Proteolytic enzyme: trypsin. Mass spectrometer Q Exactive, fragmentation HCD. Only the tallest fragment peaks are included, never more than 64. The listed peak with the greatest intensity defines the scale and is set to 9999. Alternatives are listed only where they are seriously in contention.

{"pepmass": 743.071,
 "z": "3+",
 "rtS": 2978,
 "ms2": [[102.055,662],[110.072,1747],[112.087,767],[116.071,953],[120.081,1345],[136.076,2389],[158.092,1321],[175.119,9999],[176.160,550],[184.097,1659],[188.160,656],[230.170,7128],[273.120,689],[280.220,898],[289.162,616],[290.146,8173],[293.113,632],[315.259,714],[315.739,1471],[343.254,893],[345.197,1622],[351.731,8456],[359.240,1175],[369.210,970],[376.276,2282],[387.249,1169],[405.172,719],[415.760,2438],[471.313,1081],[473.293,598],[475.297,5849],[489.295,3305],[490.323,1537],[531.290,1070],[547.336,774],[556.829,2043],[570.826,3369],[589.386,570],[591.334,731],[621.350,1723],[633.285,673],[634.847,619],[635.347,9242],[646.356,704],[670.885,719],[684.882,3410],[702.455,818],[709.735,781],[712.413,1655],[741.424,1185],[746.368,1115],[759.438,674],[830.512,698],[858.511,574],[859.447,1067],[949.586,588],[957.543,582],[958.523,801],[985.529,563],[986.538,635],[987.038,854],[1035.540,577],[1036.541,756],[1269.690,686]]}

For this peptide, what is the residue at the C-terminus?
Arginine [R].

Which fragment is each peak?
{"immonium E": 102.06, "immonium R-NH3": 112.09, "immonium F": 120.08, "immonium Y": 136.08, "y(1)-NH3": 158.09, "y(1)": 175.12, "intact tag": 230.17, "y(2)-NH3": 273.12, "y(2)": 290.15, "int YE": 293.11, "b(2) 2+": 351.73, "b(3) 2+": 387.25, "y(3)": 405.17, "b(4) 2+": 415.76, "b(5) 2+": 489.30, "b(6) 2+": 570.83, "y(4)": 633.29, "b(7) 2+": 635.35, "b(8) 2+": 684.88, "b(2)": 702.46, "b(9) 2+": 741.42, "y(5)": 746.37, "b(4)": 830.51, "y(6)": 859.45, "y(7)": 958.52, "b(7)": 1269.69}

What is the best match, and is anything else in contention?
[+229.1629]-K[+229.1629]DAGFYEVILK[+100.0160]DDR, 90%